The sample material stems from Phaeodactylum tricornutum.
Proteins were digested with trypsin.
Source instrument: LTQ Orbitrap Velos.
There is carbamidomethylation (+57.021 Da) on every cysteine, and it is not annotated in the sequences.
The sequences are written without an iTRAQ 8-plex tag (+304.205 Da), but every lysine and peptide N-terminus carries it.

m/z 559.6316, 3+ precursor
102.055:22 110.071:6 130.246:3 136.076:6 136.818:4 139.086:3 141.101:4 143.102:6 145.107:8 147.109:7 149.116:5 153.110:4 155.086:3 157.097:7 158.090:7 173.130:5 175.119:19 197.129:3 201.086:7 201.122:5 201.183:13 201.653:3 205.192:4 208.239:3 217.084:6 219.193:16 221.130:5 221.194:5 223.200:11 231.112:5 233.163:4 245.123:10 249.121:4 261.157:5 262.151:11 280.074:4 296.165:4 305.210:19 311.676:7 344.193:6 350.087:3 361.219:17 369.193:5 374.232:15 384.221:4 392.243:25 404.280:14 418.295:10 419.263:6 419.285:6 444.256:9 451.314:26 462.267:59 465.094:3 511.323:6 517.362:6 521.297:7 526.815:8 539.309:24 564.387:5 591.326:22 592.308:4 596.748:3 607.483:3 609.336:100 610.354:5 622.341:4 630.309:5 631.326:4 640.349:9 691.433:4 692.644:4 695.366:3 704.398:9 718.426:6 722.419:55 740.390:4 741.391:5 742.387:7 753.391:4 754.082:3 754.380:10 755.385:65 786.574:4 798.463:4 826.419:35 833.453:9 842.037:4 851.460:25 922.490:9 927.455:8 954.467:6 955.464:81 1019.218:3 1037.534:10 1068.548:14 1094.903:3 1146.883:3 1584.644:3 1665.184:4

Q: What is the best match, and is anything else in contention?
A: SFTDAELFTVSR (0.99)

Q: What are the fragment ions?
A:
immonium E 102.055
y1-NH3 158.090
y1 175.119
int. AE 201.086
int. TV 201.122
int. FT-CO 221.130
int. FT-H2O 231.112
int. LF-CO 233.163
y2-NH3 245.123
int. FT 249.121
int. LF 261.157
y2 262.151
y5-H2O^2 296.165
intact tag 305.210
y3-NH3 344.193
y3 361.219
b1 392.243
y4-H2O 444.256
y4 462.267
a2 511.323
b2-H2O 521.297
b2 539.309
y5-H2O 591.326
y5-NH3 592.308
y5 609.336
b3-H2O 622.341
b3 640.349
y6-H2O 704.398
y6 722.419
b4 755.385
b5 826.419
y7-H2O 833.453
y7 851.460
y8 922.490
b6 955.464
y9 1037.534
b7 1068.548

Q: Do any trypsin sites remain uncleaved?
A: Count: 0.